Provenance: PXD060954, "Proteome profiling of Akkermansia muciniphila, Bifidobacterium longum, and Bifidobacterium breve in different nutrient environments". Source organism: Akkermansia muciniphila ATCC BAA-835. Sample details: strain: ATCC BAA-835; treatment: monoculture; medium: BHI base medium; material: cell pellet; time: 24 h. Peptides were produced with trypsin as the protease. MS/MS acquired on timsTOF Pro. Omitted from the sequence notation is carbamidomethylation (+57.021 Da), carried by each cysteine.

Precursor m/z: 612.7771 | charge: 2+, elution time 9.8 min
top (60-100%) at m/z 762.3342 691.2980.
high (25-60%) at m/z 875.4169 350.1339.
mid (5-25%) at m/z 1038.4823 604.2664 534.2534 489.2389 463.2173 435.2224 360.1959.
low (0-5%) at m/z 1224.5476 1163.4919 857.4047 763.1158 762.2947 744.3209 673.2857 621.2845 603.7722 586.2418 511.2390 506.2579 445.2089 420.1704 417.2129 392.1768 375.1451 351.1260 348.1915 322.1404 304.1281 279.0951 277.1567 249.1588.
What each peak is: 360.1959: y3 +GQR | 489.2389: y4 +E | 604.2664: y5 +D | 691.2980: y6 +S | 762.3342: y7 +A | 875.4169: y8 +L | 1038.4823: y9 +Y | 350.1339: b3 +ADY | 463.2173: b4 +L | 534.2534: b5 +A | 621.2845: b6 +S | 673.2857: y6-H2O | 744.3209: y7-H2O | 857.4047: y8-H2O | 445.2089: b4-H2O | 322.1404: a3 | 435.2224: a4 | 506.2579: a5 | 603.7722: precursor-H2O²⁺ | 1224.5476: precursor | 279.0951: internal DY | 348.1915: internal YLA | 392.1768: internal DYL
Call: ADYLASDEGQR
Match confidence: near certain, 99%
Precursor mass error: -1.8 ppm; Explained intensity: 93%; Bond coverage: 7 of 10; Observed mass: 1223.540 Da; Stretches of unproven order: A1-D2, G9-R11